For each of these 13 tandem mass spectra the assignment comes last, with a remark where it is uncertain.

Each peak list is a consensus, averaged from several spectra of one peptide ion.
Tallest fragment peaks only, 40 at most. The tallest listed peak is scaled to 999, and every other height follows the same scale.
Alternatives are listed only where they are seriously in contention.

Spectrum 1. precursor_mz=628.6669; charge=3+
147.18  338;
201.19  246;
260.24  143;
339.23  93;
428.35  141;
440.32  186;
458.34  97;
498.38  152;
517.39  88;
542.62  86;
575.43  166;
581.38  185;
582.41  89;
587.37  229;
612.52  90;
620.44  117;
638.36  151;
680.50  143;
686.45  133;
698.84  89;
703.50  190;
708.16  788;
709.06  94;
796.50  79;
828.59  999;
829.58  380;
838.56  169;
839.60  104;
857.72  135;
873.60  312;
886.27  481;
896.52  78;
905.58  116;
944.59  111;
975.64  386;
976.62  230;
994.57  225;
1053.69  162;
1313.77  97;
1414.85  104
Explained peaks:
y1 +K: 147.18
y2 +L: 260.24
y5 +ADA: 517.39
y8 +PLT: 828.59
y9 +F: 975.64
y13: 1313.77
y14 +T: 1414.85
y14++: 708.16
y17++ +EAV: 857.72
y18++ +G: 886.27
y4-H2O: 428.35
y8 iso1: 829.58
y9 iso1: 976.62
Rank 1: LGEAVTGSGHFPLTADALK, 99%

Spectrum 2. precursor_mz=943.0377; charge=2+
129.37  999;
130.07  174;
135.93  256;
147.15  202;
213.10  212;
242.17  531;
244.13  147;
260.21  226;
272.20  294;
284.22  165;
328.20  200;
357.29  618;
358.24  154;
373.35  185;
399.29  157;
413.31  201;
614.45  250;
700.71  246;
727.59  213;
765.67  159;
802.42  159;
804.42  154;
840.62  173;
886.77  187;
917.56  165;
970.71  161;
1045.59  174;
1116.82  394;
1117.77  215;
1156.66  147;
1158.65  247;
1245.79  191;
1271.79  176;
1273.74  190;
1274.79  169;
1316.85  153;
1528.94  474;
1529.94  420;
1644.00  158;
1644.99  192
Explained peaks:
y1 +K: 147.15
y2 +I: 260.21
y3 +L: 373.35
y5 +QI: 614.45
y6 +I: 727.59
y7 +I: 840.62
y9 +FE: 1116.82
y10 +E: 1245.79
y11 +A: 1316.85
y13 +PD: 1528.94
y14 +D: 1644.00
y15++ +K: 886.77
b2 +LK: 242.17
b3 +D: 357.29
b9: 1045.59
b10 +I: 1158.65
b11 +I: 1271.79
b12++ +Q: 700.71
y1-NH3: 130.07
b3 iso1: 358.24
y9 iso1: 1117.77
y13 iso1: 1529.94
y14 iso1: 1644.99
Rank 1: LKDPDAEFEIIQILIK, 99%

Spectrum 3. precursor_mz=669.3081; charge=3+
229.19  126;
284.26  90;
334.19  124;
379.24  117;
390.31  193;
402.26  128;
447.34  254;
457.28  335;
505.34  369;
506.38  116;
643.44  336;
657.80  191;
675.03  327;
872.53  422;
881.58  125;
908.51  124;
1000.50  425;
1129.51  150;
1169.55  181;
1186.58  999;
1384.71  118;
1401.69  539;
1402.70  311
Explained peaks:
y3 +ENK: 390.31
y4 +D: 505.34
y8: 1000.50
y8+++: 334.19
y9 +E: 1129.51
y10 +G: 1186.58
y11++ +Q: 657.80
y12 +S: 1401.69
y10-NH3: 1169.55
y12-NH3: 1384.71
y4 iso1: 506.38
y12 iso1: 1402.70
Rank 1: LNYTISQGEETQHDENK, 90%

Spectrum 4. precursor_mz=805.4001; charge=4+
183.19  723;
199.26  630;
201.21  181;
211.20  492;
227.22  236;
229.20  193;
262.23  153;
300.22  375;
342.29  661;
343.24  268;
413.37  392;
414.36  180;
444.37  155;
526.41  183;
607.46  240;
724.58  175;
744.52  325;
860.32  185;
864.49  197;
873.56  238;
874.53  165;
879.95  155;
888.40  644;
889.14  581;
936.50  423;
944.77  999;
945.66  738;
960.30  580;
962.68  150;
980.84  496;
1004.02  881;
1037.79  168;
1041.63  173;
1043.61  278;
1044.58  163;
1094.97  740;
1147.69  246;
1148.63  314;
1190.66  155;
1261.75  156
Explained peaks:
y4: 444.37
y5 +Y: 607.46
y6 +H: 744.52
y7 +E: 873.56
y8 +A: 944.77
y9 +V: 1043.61
y10 +F: 1190.66
y23+++: 864.49
y25+++ +SE: 936.50
y28+++ +LMA: 1041.63
b2 +PL: 211.20
b3 +M: 342.29
b4 +A: 413.37
a2: 183.19
y7 iso1: 874.53
y8 iso1: 945.66
y9 iso1: 1044.58
Rank 1: PLMASESAVNRLDVSSLEEFVAEHYTAPR, 99%

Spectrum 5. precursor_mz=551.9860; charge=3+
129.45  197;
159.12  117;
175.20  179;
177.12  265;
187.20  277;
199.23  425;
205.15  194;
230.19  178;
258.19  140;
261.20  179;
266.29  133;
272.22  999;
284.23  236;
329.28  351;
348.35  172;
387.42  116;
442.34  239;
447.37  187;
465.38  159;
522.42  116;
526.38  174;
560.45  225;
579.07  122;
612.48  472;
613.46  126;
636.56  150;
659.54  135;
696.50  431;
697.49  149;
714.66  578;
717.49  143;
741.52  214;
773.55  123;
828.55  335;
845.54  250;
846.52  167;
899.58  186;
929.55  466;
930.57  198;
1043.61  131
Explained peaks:
y2 +HK: 284.23
y4 +LE: 526.38
y6 +GL: 696.50
b3 +PLH: 348.35
b4 +V: 447.37
b5 +L: 560.45
b6 +V: 659.54
b7 +N: 773.55
b7++: 387.42
y2-H2O: 266.29
b12-H2O++: 612.48
y6 iso1: 697.49
Rank 1: PLHVLVNNAGLLEHK, 99%

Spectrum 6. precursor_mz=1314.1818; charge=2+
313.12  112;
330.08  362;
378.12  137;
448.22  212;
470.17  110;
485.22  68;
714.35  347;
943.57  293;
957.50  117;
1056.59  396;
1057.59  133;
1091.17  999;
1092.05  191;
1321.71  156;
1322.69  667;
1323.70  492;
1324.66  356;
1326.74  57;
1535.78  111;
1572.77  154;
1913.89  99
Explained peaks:
y9: 943.57
y10 +L: 1056.59
y16: 1572.77
y19 +PED: 1913.89
y19++: 957.50
y22++ +PGL: 1091.17
b7: 714.35
y4-NH3: 485.22
y13-NH3: 1326.74
b3-H2O: 330.08
y10 iso1: 1057.59
Rank 1: LPHVPGLPEDAASTADLSPEGAELLK, 60%; or something unlisted, 40%

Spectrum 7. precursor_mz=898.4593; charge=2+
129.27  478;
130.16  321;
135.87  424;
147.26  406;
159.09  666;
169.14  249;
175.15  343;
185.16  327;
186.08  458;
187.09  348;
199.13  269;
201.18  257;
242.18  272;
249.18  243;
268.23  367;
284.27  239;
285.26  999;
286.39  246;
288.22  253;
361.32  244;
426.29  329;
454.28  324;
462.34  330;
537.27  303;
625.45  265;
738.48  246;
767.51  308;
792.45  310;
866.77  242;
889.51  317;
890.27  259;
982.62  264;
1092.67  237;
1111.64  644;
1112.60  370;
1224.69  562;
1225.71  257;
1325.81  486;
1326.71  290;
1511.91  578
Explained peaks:
y1 +K: 147.26
y3 +TL: 361.32
y4 +T: 462.34
y5 +Y: 625.45
y6 +L: 738.48
y8 +ED: 982.62
y9 +E: 1111.64
y10 +I: 1224.69
y11 +T: 1325.81
y12 +W: 1511.91
b2 +QG: 186.08
b3 +V: 285.26
y1-H2O: 129.27
y2-H2O: 242.18
b2-NH3: 169.14
b3-NH3: 268.23
b4-NH3: 454.28
precursor-H2O++: 889.51
imm(W): 159.09
y9 iso1: 1112.60
y10 iso1: 1225.71
y11 iso1: 1326.71
Rank 1: QGVWTIEEDLYTTLK, 99%

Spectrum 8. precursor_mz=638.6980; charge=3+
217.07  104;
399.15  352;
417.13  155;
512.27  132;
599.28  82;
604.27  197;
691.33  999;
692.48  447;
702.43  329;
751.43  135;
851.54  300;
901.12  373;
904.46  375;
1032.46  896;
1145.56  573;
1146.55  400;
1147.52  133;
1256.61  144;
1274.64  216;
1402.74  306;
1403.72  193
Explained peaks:
y5: 604.27
y6 +S: 691.33
y9 +EVI: 1032.46
y10 +L: 1145.56
y12 +EQ: 1402.74
y16++: 901.12
b4: 399.15
b5 +L: 512.27
y11-NH3: 1256.61
b7-H2O: 751.43
y6 iso1: 692.48
y10 iso1: 1146.55
y12 iso1: 1403.72
Rank 1: LTALLEQLEVISEAEKK, 90%

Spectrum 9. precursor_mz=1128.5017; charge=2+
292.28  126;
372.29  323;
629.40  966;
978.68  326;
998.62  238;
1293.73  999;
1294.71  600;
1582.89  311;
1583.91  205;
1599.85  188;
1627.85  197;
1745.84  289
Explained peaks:
y4: 372.29
y6 +PC(cam): 629.40
y11: 1293.73
y13 +C(cam)E: 1582.89
y14 +Y: 1745.84
b13: 1627.85
b16++ +PC(cam)A: 978.68
b3-NH3: 292.28
a13: 1599.85
y11 iso1: 1294.71
y13 iso1: 1583.91
Rank 1: NPPSDYC(cam)EPRPQWPC(cam)APGK, 90%

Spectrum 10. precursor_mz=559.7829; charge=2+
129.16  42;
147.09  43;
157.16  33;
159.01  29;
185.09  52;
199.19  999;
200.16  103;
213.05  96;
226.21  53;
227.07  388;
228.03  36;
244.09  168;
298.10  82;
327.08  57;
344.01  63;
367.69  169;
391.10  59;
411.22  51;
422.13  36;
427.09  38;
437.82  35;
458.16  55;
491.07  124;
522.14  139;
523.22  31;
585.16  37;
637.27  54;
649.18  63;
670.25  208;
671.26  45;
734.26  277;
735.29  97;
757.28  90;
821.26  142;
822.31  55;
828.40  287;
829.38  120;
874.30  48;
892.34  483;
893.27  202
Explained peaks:
y1 +K: 147.09
y2 +P: 244.09
y3 +M(ox): 391.10
y4 +M: 522.14
y5 +D: 637.27
y6 +P: 734.26
y6++: 367.69
y7 +S: 821.26
y7++: 411.22
y8 +A: 892.34
b2 +LI: 227.07
b3 +A: 298.10
y1-H2O: 129.16
y2-H2O: 226.21
y8-H2O: 874.30
a2: 199.19
y4 iso1: 523.22
y6 iso1: 735.29
y7 iso1: 822.31
y8 iso1: 893.27
Rank 1: LIASPDMM(ox)PK, 90%; or LIASPDM(ox)MPK, 5%
Localization is not certain.

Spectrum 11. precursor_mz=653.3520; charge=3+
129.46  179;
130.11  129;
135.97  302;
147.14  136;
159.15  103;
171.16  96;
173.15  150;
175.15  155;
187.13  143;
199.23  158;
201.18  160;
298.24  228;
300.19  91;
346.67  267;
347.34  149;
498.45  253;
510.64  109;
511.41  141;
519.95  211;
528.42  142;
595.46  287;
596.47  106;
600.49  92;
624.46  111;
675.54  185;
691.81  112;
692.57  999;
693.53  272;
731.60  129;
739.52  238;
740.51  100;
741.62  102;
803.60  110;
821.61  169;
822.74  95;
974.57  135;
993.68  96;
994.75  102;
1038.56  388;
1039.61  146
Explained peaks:
y1 +R: 175.15
y4 +PLL: 498.45
y5 +P: 595.46
y6 +P: 692.57
y7 +E: 821.61
b4: 511.41
b5 +I: 624.46
b6 +D: 739.52
b9 +PSD: 1038.56
b9++: 519.95
y6-NH3: 675.54
y7-H2O: 803.60
y6 iso1: 693.53
b6 iso1: 740.51
y7 iso1: 822.74
b9 iso1: 1039.61
Rank 1: LM(ox)LHIDPSDVEPPPLLR, 99%

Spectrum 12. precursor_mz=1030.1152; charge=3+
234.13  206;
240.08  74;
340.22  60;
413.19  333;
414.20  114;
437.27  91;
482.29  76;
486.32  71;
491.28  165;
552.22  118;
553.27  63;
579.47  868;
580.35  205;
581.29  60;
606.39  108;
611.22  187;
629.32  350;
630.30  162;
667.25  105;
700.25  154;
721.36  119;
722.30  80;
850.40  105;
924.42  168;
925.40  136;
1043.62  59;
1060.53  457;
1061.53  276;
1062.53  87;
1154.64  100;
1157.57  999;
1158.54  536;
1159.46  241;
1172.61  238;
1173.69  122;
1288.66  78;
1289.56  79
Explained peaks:
y2 +SK: 234.13
y5 +AGE: 491.28
y6 +D: 606.39
y7 +D: 721.36
y8 +E: 850.40
y9++ +L: 482.29
y10 +P: 1060.53
y11 +P: 1157.57
y11++: 579.47
y12 +M: 1288.66
b11: 1172.61
y10-NH3: 1043.62
b11-H2O: 1154.64
y10 iso1: 1061.53
y11 iso1: 1158.54
b11 iso1: 1173.69
y12 iso1: 1289.56
Rank 1: LGLSIDEDEEAPEADTDMPPLEDDAGESK, 90%

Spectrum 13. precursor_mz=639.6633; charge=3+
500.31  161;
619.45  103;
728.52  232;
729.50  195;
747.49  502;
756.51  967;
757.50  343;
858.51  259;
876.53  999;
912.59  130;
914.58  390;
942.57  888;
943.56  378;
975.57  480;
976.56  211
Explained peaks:
y7: 747.49
y8 +E: 876.53
y9 +V: 975.57
b6: 756.51
b7 +W: 942.57
y8-H2O: 858.51
a6: 728.52
a7: 914.58
b6 iso1: 757.50
b7 iso1: 943.56
y9 iso1: 976.56
Rank 1: LRPPEYWVEEDGSIVK, 90%

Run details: The sample analysed here came from Zea mays. Peptides were fragmented with HCD. Fragment m/z values are accurate only to about 0.5.